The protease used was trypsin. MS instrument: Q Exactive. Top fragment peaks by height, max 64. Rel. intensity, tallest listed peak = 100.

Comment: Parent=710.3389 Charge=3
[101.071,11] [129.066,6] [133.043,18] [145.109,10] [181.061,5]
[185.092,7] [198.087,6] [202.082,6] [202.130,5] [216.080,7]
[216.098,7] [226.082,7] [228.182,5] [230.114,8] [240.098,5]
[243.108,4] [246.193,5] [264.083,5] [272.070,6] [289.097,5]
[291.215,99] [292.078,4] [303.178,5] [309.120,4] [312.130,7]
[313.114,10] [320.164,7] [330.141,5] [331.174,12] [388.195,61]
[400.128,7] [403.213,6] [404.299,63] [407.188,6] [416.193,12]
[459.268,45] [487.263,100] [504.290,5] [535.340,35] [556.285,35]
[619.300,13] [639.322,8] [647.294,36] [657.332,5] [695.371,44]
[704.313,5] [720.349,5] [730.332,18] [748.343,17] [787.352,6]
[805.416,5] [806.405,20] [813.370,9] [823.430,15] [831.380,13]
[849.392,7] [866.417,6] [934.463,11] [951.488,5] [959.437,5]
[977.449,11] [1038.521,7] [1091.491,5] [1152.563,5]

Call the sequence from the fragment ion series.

Converting the precursor at m/z 710.3389 (3+) to neutral mass gives 2127.995 Da.

y series read C-terminus first; origin at water plus a proton (19.018):
y1 291.215: +272.197 = K(+144.10)
y2 404.299: +113.084 = L/I
y3 535.340: +131.041 = M
y4 695.371: +160.031 = C(+57.02)
y5 823.430: +128.059 = Q
y6 951.488: +128.058 = Q
y7 1038.521: +87.033 = S
y8 1152.563: +114.042 = N
Delta (MH+ - last y): 976.44 = an open gap

Starting from a proton (1.007), the b series reads from the N-terminus:
b1 202.130: +201.123 = G with the terminal +144.10
b2 331.174: +129.044 = E
b3 388.195: +57.021 = G
b4 487.263: +99.068 = V
b5 647.294: +160.031 = C(+57.02)
b6 748.343: +101.049 = T
b7 849.392: +101.049 = T
b8 977.449: +128.057 = Q
b9 1091.491: +114.042 = N

The sequence assigned to this spectrum is [+144.1021]-GEGVC[+57.0215]TTQNSQQC[+57.0215]MLK[+144.1021], and its computed mass is 2127.995 Da. These steps cannot tell L from I.

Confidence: 99%
Peak annotations:
101.071 Q immonium
133.043 C(cam) immonium
145.109 intact tag
198.087 SQ-H2O internal
202.082 NS internal
202.130 b1
216.098 SQ internal
230.114 TQ internal
243.108 QN internal
264.083 C[+57.0215]M-CO internal
289.097 QC[+57.0215] internal
291.215 y1
292.078 C[+57.0215]M internal
303.178 a2
312.130 QNS-H2O internal
330.141 QNS internal
331.174 b2
388.195 b3
404.299 y2
459.268 a4
487.263 b4
535.340 y3
619.300 a5
647.294 b5
695.371 y4
720.349 a6
730.332 b6-H2O
748.343 b6
806.405 y5-NH3
813.370 y12-NH3 2+
823.430 y5
831.380 b7-H2O
849.392 b7
934.463 y6-NH3
951.488 y6
959.437 b8-H2O
977.449 b8
1038.521 y7
1091.491 b9
1152.563 y8